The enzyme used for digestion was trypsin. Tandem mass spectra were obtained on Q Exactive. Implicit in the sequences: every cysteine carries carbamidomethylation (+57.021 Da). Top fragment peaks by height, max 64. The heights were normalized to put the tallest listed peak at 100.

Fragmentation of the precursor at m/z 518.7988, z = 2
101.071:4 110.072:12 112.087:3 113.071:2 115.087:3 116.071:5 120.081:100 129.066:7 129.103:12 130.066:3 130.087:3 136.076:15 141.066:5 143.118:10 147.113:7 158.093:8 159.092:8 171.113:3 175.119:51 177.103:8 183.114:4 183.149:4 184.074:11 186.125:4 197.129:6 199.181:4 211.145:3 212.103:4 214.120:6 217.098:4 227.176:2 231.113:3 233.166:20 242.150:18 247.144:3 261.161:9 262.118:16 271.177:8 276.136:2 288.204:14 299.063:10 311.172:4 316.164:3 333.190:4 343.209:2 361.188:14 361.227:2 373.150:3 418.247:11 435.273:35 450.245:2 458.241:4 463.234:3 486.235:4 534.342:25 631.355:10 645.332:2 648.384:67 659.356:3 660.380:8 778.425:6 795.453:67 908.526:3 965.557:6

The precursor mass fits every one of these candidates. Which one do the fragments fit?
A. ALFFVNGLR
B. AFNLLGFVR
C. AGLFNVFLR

C.

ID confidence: 0.99
Peak identities: y1 175.119 | y2 288.204 | y3 435.273 | y4 534.342 | y5 648.384 | y6 795.453 | y8 965.557 | b2 129.066 | b3 242.150 | y1-NH3 158.093 | y2-NH3 271.177 | y3-NH3 418.247 | y5-NH3 631.355 | y6-NH3 778.425 | b5-NH3 486.235 | a2 101.071 | GL-CO internal 143.118 | GL internal 171.113 | NV-CO internal 186.125 | NV internal 214.120 | LF-CO internal 233.166 | VF internal 247.144 | LF internal 261.161 | FN internal 262.118 | FNV internal 361.188 | imm(R-NH3) 112.087 | imm(F) 120.081